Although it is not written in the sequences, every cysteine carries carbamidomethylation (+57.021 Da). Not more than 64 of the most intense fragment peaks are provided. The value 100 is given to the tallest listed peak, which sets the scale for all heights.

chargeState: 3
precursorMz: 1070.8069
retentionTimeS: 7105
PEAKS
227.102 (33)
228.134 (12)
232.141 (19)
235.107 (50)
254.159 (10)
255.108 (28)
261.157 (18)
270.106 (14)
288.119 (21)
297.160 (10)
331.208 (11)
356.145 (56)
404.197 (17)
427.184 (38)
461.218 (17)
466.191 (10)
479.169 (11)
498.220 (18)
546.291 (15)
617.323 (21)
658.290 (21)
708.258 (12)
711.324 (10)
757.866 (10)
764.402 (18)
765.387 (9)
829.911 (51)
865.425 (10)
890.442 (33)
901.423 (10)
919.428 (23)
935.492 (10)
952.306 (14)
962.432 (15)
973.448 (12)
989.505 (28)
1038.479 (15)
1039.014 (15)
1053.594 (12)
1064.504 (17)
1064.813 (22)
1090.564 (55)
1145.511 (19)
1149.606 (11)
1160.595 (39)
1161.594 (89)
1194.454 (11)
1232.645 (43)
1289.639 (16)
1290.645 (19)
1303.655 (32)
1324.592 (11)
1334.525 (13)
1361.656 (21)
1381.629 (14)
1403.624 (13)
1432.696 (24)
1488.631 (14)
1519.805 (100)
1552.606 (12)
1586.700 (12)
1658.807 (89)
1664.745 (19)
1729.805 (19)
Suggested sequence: YAEDGGDDELEASEAPEEAAATVEEEEVKK, probability 99%
Modified residues: none | Theoretical neutral mass: 3209.3896 Da | Error: +2.9 ppm | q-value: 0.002 | Source protein: J domain-containing protein (dnj-29, Q9U1V9) | Location: 491-520 | Neutral mass: 3209.399 Da
Identified fragments: y7 at 890.442, y8 +V at 989.505, y9 +T at 1090.564, y10 +A at 1161.594, y11 +A at 1232.645, y12 +A at 1303.655, y13 +E at 1432.696, y15 +PE at 1658.807, y15^2+ at 829.911, y16^2+ +A at 865.425, y18^2+ +SE at 973.448, y28^2+ at 1488.631, b2 +YA at 235.107, b4 +ED at 479.169, b7 +GGD at 708.258, b9 +DE at 952.306, b11 +LE at 1194.454, b15 at 1552.606, y20-H2O^2+ at 1064.504, b13-H2O at 1334.525, p-H2O^3+ at 1064.813, int(PE) at 227.102, int(EAS-H2O) at 270.106, int(EAS) at 288.119, int(PEE) at 356.145, int(EAPE) at 427.184, int(PEEAA) at 498.220

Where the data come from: Species listed for the study: Caenorhabditis elegans and Homo sapiens. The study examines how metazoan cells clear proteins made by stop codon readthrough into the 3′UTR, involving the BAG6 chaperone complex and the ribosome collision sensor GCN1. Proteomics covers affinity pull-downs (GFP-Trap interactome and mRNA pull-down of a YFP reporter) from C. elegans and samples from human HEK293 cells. Proteolysis was carried out with trypsin. Acquisition: HCD on Q Exactive HF.